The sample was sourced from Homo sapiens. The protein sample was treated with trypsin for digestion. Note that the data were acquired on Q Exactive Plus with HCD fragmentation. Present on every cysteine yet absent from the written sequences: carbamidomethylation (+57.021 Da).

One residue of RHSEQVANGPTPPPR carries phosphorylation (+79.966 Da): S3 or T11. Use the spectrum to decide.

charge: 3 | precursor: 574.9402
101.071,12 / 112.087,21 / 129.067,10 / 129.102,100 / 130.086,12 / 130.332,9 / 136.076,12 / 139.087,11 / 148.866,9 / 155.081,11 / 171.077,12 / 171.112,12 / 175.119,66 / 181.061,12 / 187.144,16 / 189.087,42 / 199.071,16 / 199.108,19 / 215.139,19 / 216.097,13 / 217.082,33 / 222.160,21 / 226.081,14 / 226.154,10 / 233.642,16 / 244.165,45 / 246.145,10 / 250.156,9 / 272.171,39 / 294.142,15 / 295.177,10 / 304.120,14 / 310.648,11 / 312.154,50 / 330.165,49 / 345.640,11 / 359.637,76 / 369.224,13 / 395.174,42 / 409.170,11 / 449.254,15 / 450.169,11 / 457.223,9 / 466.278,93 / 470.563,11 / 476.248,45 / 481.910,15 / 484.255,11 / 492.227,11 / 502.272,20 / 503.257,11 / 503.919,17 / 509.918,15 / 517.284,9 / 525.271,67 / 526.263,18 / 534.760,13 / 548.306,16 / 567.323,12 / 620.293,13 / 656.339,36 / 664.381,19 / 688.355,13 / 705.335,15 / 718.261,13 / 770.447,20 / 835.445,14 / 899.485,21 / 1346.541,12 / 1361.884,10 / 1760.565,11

The modification resides on S3; written in full, RHS[+79.9663]EQVANGPTPPPR. Ion(s) b5(2+) at 359.637, y6 at 664.381 and y8 at 835.445: match for S3, no match for T11.

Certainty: 0.99
Peak labels:
* 175.119 = y1
* 272.171 = y2
* 369.224 = y3
* 466.278 = y4
* 233.642 = y4(2+)
* 567.323 = y5
* 664.381 = y6
* 835.445 = y8
* 718.261 = b5
* 359.637 = b5(2+)
* 409.170 = b6(2+)
* 449.254 = y4-17
* 492.227 = b4-98
* 620.293 = b5-98
* 310.648 = b5-98(2+)
* 101.071 = Imm-Q
* 112.087 = Imm-R-17